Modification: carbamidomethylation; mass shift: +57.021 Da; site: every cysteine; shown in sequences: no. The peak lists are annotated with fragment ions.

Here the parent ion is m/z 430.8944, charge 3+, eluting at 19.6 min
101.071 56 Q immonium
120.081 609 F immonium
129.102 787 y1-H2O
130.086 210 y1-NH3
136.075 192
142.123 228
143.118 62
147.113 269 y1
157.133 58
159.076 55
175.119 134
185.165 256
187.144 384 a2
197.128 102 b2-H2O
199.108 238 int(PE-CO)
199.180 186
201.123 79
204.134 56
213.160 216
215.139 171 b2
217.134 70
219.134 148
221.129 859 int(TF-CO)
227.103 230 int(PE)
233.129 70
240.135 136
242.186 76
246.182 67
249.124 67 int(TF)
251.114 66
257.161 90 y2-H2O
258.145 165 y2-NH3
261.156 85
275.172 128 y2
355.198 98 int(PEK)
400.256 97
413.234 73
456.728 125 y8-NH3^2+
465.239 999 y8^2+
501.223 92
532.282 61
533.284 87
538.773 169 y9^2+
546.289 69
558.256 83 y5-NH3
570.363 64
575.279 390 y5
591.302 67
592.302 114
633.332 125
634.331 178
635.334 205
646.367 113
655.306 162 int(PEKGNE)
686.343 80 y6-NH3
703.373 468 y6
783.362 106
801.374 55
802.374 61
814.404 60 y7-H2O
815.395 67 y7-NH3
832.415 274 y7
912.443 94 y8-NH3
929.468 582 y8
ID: ITFPEKGNEQK, confident
Elemental formula: C57H91N15O19 | Monoisotopic mass: 1289.6616 Da | Bonds covered: 7 of 10 | From protein: J domain-containing protein (KIW84_076706, A0A9D5A1I4) | Position in protein: 221-231 | Measured neutral mass: 1289.661 Da | Order not shown by the fragments: I1-T2, G7-E9

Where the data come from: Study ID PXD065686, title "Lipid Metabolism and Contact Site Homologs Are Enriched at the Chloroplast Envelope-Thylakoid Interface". The specimen is from Lathyrus oleraceus. Sample conditions: material: chloroplast membrane fraction; extract: sucrose gradient membrane fraction, in-gel tryptic digest. The proteins underwent trypsin digestion. Data acquired on Orbitrap Eclipse.